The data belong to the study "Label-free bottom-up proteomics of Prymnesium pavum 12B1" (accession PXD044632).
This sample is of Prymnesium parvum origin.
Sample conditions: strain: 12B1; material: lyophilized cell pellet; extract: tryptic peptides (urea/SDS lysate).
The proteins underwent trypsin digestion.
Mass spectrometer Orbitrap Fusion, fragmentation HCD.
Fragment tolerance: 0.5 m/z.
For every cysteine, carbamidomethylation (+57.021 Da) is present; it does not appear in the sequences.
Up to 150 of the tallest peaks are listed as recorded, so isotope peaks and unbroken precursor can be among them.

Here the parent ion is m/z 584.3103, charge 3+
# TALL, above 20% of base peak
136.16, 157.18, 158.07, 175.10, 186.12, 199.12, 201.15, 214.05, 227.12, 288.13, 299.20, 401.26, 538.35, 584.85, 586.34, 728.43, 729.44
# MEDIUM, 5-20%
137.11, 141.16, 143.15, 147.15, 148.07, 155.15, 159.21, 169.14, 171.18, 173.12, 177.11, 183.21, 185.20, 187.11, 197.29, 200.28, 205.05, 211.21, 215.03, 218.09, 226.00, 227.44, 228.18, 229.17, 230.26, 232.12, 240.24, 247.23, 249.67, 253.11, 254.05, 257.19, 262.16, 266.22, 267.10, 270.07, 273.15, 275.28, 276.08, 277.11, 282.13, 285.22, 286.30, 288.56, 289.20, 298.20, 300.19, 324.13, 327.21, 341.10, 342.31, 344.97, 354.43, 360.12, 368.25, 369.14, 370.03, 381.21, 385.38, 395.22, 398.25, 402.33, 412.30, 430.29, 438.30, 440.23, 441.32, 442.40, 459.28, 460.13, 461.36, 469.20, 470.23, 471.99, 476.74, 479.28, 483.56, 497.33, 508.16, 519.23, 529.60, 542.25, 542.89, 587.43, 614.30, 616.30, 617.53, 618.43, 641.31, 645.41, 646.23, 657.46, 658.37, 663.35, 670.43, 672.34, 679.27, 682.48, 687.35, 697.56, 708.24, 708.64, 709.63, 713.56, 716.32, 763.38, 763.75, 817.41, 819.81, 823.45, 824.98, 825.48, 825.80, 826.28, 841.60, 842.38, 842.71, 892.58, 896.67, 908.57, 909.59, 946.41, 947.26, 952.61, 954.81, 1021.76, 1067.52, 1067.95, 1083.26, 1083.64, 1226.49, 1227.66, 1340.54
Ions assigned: 175.10: y1 +R, 288.13: y2 +L, 401.26: y3 +I, 201.15: y3 2+, 538.35: y4 +H, 823.45: y7 +DGI, 952.61: y8 +E, 476.74: y8 2+, 1226.49: y10 +CN, 670.43: y11 2+ +L, 227.12: b2 +LL, 341.10: b3 +N, 158.07: y1-NH3, 324.13: b3-NH3, 395.22: b4-NH3, 199.12: a2, 497.33: a5, 412.30: b4 or y7 2+, 402.33: y3 isotope
Peptide: LLNALCNEDGIHILR
Reliability: 99%
Precursor mass error: -6.0 ppm
Intensity explained: 21%
Cleavages seen: 10 of 14
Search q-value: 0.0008
Protein match: Uncharacterized protein (AB1Y20_007441, A0AB34IXH0)
Species: Prymnesium parvum
Neutral mass: 1749.909 Da